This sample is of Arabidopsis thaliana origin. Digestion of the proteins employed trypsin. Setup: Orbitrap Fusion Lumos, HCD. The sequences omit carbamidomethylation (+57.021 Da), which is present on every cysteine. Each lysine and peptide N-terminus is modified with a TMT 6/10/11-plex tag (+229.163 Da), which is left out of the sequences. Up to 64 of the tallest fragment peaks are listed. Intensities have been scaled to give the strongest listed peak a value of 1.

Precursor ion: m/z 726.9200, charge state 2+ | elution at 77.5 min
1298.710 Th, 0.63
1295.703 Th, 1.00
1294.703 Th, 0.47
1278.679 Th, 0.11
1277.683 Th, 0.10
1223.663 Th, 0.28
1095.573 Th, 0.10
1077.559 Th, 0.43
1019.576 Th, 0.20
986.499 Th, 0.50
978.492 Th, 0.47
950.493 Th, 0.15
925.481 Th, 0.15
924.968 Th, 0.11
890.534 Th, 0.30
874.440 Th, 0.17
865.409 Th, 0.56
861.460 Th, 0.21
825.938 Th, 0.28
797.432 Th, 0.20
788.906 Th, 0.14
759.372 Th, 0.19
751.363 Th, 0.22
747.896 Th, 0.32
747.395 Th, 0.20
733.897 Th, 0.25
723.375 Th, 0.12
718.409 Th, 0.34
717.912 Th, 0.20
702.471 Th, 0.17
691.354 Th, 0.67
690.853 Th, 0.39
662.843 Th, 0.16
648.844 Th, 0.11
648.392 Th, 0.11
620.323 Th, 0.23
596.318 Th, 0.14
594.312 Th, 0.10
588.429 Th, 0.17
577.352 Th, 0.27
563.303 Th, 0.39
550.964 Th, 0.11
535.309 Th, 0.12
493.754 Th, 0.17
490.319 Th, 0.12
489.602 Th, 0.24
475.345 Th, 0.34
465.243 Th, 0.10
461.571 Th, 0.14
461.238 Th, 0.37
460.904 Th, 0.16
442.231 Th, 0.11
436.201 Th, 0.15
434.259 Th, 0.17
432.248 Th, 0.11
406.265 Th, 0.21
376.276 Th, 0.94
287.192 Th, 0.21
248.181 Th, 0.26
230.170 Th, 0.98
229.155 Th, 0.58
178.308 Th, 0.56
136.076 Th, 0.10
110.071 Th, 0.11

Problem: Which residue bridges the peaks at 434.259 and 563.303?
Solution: Gap 129.044: glutamate (E), residue mass 129.043.

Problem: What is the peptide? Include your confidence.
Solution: GFEGMNLVK, 0.99

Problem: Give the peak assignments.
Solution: 230.170 (whole tag), 287.192 (b1), 376.276 (y1), 406.265 (a2), 434.259 (b2), 475.345 (y2), 535.309 (a3), 563.303 (b3), 588.429 (y3), 620.323 (b4), 702.471 (y4), 717.912 (precursor-H2O(2+)), 718.409 (precursor-NH3(2+)), 723.375 (a5), 751.363 (b5), 865.409 (b6), 890.534 (y6), 950.493 (a7), 978.492 (b7), 1019.576 (y7), 1077.559 (b8)
Looks chimeric with: DELGDVAGLAATSTASGGK/3 at m/z 726.73, with 490.319 (y3), 577.352 (y4), 648.392 (y5), 759.372 (b5), 986.499 (b8)